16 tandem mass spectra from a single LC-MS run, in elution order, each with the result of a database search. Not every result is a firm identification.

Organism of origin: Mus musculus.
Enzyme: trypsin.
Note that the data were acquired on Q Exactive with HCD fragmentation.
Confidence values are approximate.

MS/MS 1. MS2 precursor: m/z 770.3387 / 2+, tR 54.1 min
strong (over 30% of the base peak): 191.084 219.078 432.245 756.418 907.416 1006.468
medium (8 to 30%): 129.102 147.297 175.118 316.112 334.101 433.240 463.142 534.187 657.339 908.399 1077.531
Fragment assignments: 129.102: y1-18 | 191.084: a2 | 219.078: b2 | 316.112: internal ADE | 334.101: b3 | 432.245: y4 | 463.142: b4 | 534.187: b5 | 657.339: y7 | 756.418: y8 | 907.416: y9 | 1006.468: y10 | 1077.531: y11
Proposed sequence: M[+15.9949]ADEAVC[+47.9847]VGPAPTSK (90%)
Protein match: Propionyl-CoA carboxylase alpha chain, mitochondrial (Pcca, Q91ZA3)
Organism: Mus musculus

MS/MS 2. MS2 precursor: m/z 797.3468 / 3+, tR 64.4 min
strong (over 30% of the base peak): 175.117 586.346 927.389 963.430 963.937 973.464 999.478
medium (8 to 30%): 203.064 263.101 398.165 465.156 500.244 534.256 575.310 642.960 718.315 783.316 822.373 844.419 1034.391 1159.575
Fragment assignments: 175.117: y1 | 203.064: b2 | 263.101: internal DF | 398.165: internal DPGQ | 465.156: b4 | 500.244: y9^2 | 534.256: y5 | 822.373: y14^2 | 963.430: y17^2 | 963.937: y17^2 isotope | 999.478: y9
Proposed sequence: SDFDPGQDTYQHPPK[+27.9949]DSSGQR (35%); or other (65%)

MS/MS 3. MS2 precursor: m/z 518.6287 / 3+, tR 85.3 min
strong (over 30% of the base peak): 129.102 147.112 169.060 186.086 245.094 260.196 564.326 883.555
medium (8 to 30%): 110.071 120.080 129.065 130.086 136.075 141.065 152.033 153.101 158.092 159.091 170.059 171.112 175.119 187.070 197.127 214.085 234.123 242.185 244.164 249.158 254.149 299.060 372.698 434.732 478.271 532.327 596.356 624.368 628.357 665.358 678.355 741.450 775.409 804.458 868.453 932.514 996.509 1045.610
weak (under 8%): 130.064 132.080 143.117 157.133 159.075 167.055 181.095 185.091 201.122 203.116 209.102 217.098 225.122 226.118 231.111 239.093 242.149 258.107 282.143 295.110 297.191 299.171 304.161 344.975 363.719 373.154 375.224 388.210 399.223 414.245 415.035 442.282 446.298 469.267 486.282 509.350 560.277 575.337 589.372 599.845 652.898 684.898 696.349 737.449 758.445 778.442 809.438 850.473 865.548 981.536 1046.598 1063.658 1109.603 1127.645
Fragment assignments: 129.102: y1-18 | 130.086: y1-17 | 147.112: y1 | 158.092: a2 | 169.060: b2-17 | 186.086: b2 | 226.118: internal GAP | 242.149: internal IGA | 242.185: y2-18 | 260.196: y2 | 282.143: b3-17 | 297.191: internal PGK[+14.0157] | 299.171: b3 | 373.154: internal GAPM[+15.9949] | 375.224: y3 | 442.282: y8^2 | 532.327: y10-64^2 | 564.326: y10^2 | 596.356: y12-64^2 | 599.845: y11^2 | 624.368: internal PGK[+14.0157]VID | 628.357: y12^2 | 652.898: y13-64^2 | 684.898: y13^2 | 865.548: y8-18 | 883.555: y8 | 1127.645: y10
Proposed sequence: GQIGAPM[+15.9949]PGK[+14.0157]VIDIK (80%); or other (20%)

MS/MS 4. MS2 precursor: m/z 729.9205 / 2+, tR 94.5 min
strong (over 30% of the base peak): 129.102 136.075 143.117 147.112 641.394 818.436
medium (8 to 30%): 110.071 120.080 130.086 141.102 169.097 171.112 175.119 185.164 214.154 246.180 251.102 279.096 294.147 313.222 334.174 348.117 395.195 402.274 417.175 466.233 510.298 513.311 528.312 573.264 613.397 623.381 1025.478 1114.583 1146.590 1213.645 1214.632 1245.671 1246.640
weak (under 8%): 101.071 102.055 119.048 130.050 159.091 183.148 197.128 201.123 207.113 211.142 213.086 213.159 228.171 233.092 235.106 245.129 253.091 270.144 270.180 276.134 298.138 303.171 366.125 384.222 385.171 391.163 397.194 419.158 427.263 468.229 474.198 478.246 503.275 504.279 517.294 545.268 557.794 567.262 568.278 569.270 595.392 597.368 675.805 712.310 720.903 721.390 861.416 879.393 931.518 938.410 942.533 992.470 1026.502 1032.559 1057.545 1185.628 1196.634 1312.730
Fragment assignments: 120.080: imm F | 129.102: y1-18 | 130.086: y1-17 | 147.112: y1 | 197.128: b2-17 | 214.154: b2 | 228.171: y2-18 | 246.180: y2 | 313.222: b3 | 402.274: y4 | 417.175: internal PGFD | 427.263: b4 | 474.198: internal PGFDG | 510.298: b5-18 | 517.294: y5 | 528.312: b5 | 557.794: b11^2 | 573.264: internal PGFDGV | 613.397: a6 | 623.381: b6-18 | 641.394: b6 | 720.903: parent-18^2 | 721.390: y7 | 818.436: y8 | 931.518: y9 | 942.533: b9 | 1032.559: y10 | 1057.545: b10 | 1114.583: b11 | 1196.634: b12-17 | 1213.645: b12 | 1245.671: y12 | 1312.730: b13
Proposed sequence: AK[+14.0157]VNTIPGFDGVVK (90%)
Protein match: Propionyl-CoA carboxylase alpha chain, mitochondrial (Pcca, Q91ZA3)
Organism: Mus musculus

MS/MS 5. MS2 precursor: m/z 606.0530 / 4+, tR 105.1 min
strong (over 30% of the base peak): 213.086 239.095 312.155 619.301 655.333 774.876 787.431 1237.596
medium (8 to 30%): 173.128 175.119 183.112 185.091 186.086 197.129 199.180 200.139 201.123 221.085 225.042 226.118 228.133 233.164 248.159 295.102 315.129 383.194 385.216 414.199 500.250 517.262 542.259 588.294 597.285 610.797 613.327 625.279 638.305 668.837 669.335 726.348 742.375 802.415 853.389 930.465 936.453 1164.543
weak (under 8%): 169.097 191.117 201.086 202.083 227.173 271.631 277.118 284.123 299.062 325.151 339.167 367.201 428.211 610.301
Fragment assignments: 186.086: b3 | 248.159: y2 | 284.123: internal APD | 312.155: internal PDV | 315.129: b4 | 383.194: internal APDV | 385.216: y3 | 414.199: b5 | 428.211: internal AEVQ | 500.250: y4 | 542.259: b6 | 610.301: y10-18^2 | 610.797: y10-17^2 | 613.327: y5 | 619.301: y10^2 | 638.305: b7-17 | 655.333: b7 | 668.837: y11^2 | 726.348: y12^2 | 774.876: y13^2 | 802.415: b8 | 1237.596: y10
Proposed sequence: GGAEVQIFAPDVPQM[+15.9949]H[+15.9949]VIDHTK (40%); or GGAEVQIFAPDVP[+15.9949]QM[+15.9949]HVIDHTK (30%); or other (30%)

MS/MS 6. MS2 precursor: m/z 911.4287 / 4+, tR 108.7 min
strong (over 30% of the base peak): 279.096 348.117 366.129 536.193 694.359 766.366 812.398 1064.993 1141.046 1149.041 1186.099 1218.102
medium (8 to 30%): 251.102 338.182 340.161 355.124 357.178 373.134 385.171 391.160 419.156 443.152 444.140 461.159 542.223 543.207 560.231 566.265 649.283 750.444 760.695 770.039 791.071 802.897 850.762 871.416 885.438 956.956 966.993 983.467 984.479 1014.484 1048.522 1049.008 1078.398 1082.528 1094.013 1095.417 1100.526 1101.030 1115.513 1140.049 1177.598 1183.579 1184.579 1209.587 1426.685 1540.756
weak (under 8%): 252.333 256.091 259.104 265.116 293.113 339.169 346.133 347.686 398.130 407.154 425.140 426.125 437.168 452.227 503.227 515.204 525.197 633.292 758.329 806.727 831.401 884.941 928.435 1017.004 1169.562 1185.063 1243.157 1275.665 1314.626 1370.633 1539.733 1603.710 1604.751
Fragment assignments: 259.104: b3 | 340.161: internal PGGQ | 346.133: b4 | 355.124: internal ENE-18 | 357.178: internal NEI | 373.134: internal ENE | 407.154: internal YEN | 443.152: b5-18 | 444.140: b5-17 | 461.159: b5 | 536.193: internal YENE | 542.223: b6-18 | 543.207: b6-17 | 560.231: b6 | 750.444: y7 | 802.897: y14^2 | 812.398: y22^3 | 966.993: y17^2 | 1048.522: y18^2 | 1078.398: b10-17 | 1095.417: b10 | 1141.046: y20^2 | 1169.562: y21^2 | 1186.099: y22-64^2 | 1209.587: y22-17^2 | 1218.102: y22^2
Proposed sequence: SGNSDVYENEIPGGQYTNLHFQAHSM[+15.9949]GLGSK[+14.0157]FK (30%); or other (70%)

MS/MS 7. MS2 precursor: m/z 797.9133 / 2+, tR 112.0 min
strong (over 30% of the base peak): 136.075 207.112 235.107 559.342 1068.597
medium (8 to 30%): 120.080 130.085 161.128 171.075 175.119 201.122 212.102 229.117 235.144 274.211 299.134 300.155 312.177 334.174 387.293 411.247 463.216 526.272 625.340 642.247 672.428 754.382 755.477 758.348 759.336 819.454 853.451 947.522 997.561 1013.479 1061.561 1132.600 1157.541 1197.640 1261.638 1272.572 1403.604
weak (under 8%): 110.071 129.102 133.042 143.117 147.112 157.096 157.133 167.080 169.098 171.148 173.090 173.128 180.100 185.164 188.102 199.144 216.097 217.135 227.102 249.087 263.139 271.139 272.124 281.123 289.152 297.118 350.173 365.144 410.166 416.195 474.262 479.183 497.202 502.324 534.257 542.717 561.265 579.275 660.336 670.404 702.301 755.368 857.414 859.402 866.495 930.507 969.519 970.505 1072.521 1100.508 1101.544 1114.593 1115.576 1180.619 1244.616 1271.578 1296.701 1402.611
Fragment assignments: none made
Proposed sequence: none found

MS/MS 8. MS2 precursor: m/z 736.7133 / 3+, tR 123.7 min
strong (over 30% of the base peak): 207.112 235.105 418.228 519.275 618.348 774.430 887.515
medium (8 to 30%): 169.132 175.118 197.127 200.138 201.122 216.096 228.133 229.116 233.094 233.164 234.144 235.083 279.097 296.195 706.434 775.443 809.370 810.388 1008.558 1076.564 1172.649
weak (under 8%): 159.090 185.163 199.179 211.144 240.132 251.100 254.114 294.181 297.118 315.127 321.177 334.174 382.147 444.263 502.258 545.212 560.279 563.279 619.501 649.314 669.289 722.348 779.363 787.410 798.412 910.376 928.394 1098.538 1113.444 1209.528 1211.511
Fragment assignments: 201.122: internal VT | 207.112: a2 | 229.116: internal VE | 234.144: y2 | 235.105: b2 | 297.118: internal EAN-18 | 315.127: internal EAN | 321.177: y3 | 334.174: b3 | 418.228: y4 | 444.263: y8^2 | 519.275: y5 | 618.348: y6 | 774.430: y7 | 887.515: y8 | 1172.649: y11
Proposed sequence: AYVEANQM[+15.9949]LGDLIK[+27.9949]VTPSSK (90%)

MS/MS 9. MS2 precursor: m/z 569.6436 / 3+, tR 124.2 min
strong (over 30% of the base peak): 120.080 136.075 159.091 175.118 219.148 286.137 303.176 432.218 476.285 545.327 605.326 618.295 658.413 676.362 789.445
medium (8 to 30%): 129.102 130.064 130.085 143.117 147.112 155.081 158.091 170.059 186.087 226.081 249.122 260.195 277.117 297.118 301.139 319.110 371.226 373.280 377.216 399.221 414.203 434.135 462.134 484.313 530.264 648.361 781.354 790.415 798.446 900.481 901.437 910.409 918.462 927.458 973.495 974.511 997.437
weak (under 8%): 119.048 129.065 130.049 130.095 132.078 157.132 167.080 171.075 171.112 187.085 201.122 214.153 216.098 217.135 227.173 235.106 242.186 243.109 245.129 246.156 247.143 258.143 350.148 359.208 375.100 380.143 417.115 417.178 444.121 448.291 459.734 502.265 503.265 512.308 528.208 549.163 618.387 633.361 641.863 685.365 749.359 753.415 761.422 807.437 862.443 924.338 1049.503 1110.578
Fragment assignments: 129.102: y1-18 | 130.085: y1-17 | 136.075: imm Y | 147.112: y1 | 214.153: b2 | 242.186: y2-18 | 260.195: y2 | 286.137: internal LGD | 359.208: b3-18 | 373.280: y3 | 377.216: b3 | 399.221: internal LGDL | 417.178: internal MLGD | 448.291: a4 | 459.734: b8^2 | 476.285: b4 | 545.327: y5 | 605.326: b5 | 658.413: y6 | 676.362: b6 | 789.445: y7 | 900.481: y8-17 | 901.437: b8-17 | 918.462: b8 | 1049.503: b9
Proposed sequence: K[+14.0157]AYVEANQMLGDLIK (90%)

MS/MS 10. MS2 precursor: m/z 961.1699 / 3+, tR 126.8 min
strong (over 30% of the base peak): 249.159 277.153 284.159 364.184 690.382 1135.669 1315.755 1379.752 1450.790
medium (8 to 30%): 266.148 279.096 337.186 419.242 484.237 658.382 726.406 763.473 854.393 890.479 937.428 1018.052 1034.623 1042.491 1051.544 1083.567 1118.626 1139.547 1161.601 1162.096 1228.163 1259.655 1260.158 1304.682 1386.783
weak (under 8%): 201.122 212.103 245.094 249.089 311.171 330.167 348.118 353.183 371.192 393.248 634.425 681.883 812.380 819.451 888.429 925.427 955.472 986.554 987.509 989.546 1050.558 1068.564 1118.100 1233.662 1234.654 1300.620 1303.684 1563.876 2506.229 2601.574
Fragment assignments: 201.122: internal LS | 245.094: internal PM[+15.9949] | 249.089: internal M[+15.9949]T | 249.159: a2 | 266.148: internal SPV-18 | 277.153: b2 | 284.159: internal SPV | 364.184: b3 | 371.192: internal SPVS | 393.248: y3 | 484.237: internal PVSAE | 634.425: y5 | 658.382: y12-64^2 | 690.382: y12^2 | 763.473: y6 | 989.546: y19^2 | 1018.052: y20^2 | 1034.623: y9 | 1118.100: y22^2 | 1118.626: y10-17 | 1135.669: y10 | 1161.601: y23^2 | 1162.096: y23^2 isotope | 1259.655: y25^2 | 1260.158: y25^2 isotope | 1300.620: b14-18 | 1315.755: y12-64 | 1379.752: y12 | 1450.790: y13 | 1563.876: y14
Proposed sequence: YLSPVSAEGAQGGTIAPM[+15.9949]TGTIEK[+14.0157]VFVK (85%); or other (15%)
Protein match: Methylcrotonoyl-CoA carboxylase subunit alpha, mitochondrial (Mccc1, Q99MR8)
Organism: Mus musculus

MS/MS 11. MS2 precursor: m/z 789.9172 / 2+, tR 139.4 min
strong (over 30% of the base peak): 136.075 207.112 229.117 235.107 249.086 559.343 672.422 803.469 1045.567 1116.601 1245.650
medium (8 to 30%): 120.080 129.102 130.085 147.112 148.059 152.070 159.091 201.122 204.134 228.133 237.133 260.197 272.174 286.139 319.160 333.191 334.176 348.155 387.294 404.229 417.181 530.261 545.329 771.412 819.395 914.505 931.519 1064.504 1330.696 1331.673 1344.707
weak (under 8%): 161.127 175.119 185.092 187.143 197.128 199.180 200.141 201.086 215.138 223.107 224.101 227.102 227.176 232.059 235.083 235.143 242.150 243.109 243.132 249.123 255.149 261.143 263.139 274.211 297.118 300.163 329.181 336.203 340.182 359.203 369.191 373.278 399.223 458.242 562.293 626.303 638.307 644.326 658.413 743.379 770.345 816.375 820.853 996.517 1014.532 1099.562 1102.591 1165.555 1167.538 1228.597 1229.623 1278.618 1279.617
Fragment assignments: none made
Proposed sequence: unknown

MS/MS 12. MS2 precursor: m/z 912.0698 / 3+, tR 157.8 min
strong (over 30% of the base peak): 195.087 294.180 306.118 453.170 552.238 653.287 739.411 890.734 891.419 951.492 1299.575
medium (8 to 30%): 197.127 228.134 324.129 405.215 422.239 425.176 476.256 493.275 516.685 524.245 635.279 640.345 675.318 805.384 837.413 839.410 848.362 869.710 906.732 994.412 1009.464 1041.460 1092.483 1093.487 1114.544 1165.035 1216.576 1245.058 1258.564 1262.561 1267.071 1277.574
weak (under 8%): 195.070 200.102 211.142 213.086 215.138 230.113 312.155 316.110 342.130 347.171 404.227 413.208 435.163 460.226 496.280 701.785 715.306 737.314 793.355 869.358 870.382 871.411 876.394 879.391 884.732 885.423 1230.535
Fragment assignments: 195.087: b2 | 200.102: internal AQ | 213.086: internal PD | 230.113: internal SAA | 294.180: y2 | 306.118: b3-18 | 312.155: internal PDV | 316.110: internal GEE | 324.129: b3 | 347.171: internal FAQ | 404.227: y3-18 | 405.215: y3-17 | 422.239: y3 | 425.176: a4 | 435.163: b4-18 | 453.170: b4 | 493.275: y4 | 516.685: b9^2 | 524.245: a5 | 552.238: b5 | 635.279: b6-18 | 640.345: y5 | 653.287: b6 | 701.785: b13^2 | 737.314: b14^2 | 739.411: y6 | 837.413: y7-17 | 879.391: b8 | 890.734: parent-64^3 | 951.492: y8 | 1009.464: y18-64^2 | 1041.460: y18^2 | 1114.544: y9
Proposed sequence: HGEEVTPEDVLSAAM[+15.9949]YPDVFAQFK and a calcium ion in place of two protons (+37.947 Da), position not fixed by the fragments (90%)

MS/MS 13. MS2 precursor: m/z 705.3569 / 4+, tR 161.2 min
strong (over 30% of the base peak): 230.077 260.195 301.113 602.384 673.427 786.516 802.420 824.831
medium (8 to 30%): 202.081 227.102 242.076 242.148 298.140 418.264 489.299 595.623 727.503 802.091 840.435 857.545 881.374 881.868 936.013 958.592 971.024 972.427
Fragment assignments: 202.081: a2 | 227.102: internal PE | 230.077: b2 | 242.148: internal IAG | 260.195: y2 | 301.113: b3 | 418.264: y4 | 489.299: y5 | 602.384: y6 | 673.427: y7 | 786.516: y8 | 802.091: y23^3 | 824.831: b15^2 | 857.545: y9 | 881.374: b16^2 | 881.868: b16^2 isotope | 958.592: y10 | 972.427: b18-18^2
Proposed sequence: NDANPETHAFVTSPEIVTALAIAGTLK + a potassium ion in place of a proton (+37.956 Da) (site open) (90%)
Protein match: Aconitate hydratase, mitochondrial (Aco2, Q99KI0)
Organism: Mus musculus

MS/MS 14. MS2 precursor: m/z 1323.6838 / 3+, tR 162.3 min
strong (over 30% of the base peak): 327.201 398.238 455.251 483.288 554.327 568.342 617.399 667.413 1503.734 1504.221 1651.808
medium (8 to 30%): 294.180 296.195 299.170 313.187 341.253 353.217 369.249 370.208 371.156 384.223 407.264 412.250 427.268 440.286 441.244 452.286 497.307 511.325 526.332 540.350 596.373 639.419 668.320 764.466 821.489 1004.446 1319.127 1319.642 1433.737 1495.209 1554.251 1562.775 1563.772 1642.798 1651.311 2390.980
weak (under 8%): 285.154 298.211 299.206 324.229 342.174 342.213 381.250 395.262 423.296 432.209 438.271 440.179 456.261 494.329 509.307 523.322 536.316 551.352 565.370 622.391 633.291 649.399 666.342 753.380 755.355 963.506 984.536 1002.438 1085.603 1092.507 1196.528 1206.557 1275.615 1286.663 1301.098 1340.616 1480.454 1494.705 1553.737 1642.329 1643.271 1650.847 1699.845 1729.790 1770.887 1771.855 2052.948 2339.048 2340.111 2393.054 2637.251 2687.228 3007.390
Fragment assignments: 294.180: y2 | 296.195: internal VPV | 298.211: internal IAI | 299.170: internal AAGV | 313.187: internal IAAG | 324.229: internal PII | 327.201: internal AIAA | 341.253: a4 | 353.217: internal GVPV | 369.249: b4 | 371.156: internal PGTD | 395.262: internal VPVV | 407.264: y3 | 440.286: b5 | 511.325: b6 | 540.350: a7 | 568.342: b7 | 617.399: y5 | 639.419: a8 | 649.399: b8-18 | 667.413: b8 | 764.466: b9 | 821.489: y7 | 984.536: y8 | 1085.603: y9 | 1275.615: y22^2 | 1286.663: y11 | 1319.127: y23^2 | 1433.737: y12 | 1495.209: y27-18^2 | 1504.221: y27^2 | 1553.737: y28^2 | 1554.251: y28^2 isotope | 1562.775: y13 | 1563.772: y13 isotope | 1642.798: y30-18^2 | 1643.271: y30-17^2 | 1651.808: y30^2 | 1699.845: y14 | 1770.887: y15 | 2052.948: y17 | 2340.111: y20 | 2637.251: y23 | 3007.390: y27
Proposed sequence: AIAIAAGVPVVPGTDSPISSLH[+15.9949]EAHEFSNTYGFPIIFK (60%); or other (40%)

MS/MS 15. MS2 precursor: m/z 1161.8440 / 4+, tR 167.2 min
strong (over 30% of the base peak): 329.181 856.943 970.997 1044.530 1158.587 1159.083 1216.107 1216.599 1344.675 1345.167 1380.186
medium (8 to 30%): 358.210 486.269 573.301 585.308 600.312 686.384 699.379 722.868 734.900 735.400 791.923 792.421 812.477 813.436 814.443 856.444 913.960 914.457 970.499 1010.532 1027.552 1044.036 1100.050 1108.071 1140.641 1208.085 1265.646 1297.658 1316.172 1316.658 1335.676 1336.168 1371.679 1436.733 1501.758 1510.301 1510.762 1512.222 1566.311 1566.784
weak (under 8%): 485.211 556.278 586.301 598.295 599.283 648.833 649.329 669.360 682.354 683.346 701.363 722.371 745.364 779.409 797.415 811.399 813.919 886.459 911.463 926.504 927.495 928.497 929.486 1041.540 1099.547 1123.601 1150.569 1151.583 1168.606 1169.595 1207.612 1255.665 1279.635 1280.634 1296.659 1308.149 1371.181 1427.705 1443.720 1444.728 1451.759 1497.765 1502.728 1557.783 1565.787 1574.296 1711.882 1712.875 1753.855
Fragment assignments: 329.181: b3 | 358.210: internal IPF | 486.269: internal PFLQ | 556.278: b5-17 | 573.301: b5 | 585.308: y5 | 600.312: internal PFLQN | 669.360: b6-17 | 686.384: b6 | 699.379: internal PFLQNV | 734.900: y12^2 | 735.400: y12^2 isotope | 791.923: y13^2 | 792.421: y13^2 isotope | 797.415: b7-17 | 814.443: b7 | 856.444: y14^2 | 856.943: y14^2 isotope | 911.463: b8-17 | 913.960: y15^2 | 914.457: y15^2 isotope | 928.497: b8 | 970.499: y16^2 | 970.997: y16^2 isotope | 1010.532: b9-17 | 1027.552: b9 | 1044.036: y17^2 | 1044.530: y17^2 isotope | 1099.547: y18-17^2 | 1100.050: y18-17^2 isotope | 1108.071: y18^2 | 1123.601: b10-17 | 1140.641: b10 | 1158.587: y19^2 | 1159.083: y19^2 isotope | 1216.107: y20^2 | 1216.599: y20^2 isotope | 1255.665: b11 | 1265.646: y21^2 | 1316.172: y22^2 | 1335.676: y23-18^2 | 1336.168: y23-17^2 | 1344.675: y23^2 | 1345.167: y23^2 isotope | 1371.181: y24-18^2 | 1371.679: y24-17^2 | 1380.186: y24^2 | 1436.733: y25^2 | 1451.759: y12-17 | 1497.765: b13 | 1501.758: y26-17^2 | 1574.296: y27^2 | 1711.882: y14 | 1712.875: y14 isotope
Proposed sequence: TNIPFLQNVLN[+0.9840]NQQFLAGTVDTQFIDENPELFQLRPAQNR (45%); or TNIPFLQNVLNNQQFLAGTVDTQFIDENPELFQLRPAQNR at M+1 (35%); or TNIPFLQNVLNN[+0.9840]QQFLAGTVDTQFIDENPELFQLRPAQNR (10%); or TNIPFLQNVLNNQ[+0.9840]QFLAGTVDTQFIDENPELFQLRPAQNR (5%)

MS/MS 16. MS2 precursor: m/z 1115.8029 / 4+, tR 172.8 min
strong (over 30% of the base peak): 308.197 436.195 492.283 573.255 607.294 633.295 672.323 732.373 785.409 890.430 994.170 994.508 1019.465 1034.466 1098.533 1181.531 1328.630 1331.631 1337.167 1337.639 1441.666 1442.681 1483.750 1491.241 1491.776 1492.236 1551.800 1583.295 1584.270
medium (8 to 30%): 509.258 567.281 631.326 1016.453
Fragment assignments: 308.197: internal PPL | 436.195: y3 | 492.283: internal PSPPL | 509.258: y4-64 | 573.255: y4 | 607.294: y10^2 | 672.323: y5 | 785.409: y6 | 994.170: y26^3 | 994.508: y26^3 isotope | 1016.453: b9-18 | 1034.466: b9 | 1098.533: y9 | 1181.531: b10 | 1328.630: y23-17^2 | 1337.167: y23^2 | 1441.666: y12 | 1442.681: y12 isotope
Proposed sequence: LWESMSTQAFLPSPPLPSDILTYTELVLDDQGQLVHM[+15.9949]NR at M+2 (40%); or LWESMSTQAFLPSPPLPSDILTYTELVLDDQ[+0.9840]GQLVHM[+15.9949]NR at M+1 (30%); or LWESMSTQAFLPSPPLPSDILTYTELVLDDQGQ[+0.9840]LVHM[+15.9949]NR at M+1 (20%)
Protein match: Acetyl-CoA carboxylase 1 (Acaca, Q5SWU9)
Organism: Mus musculus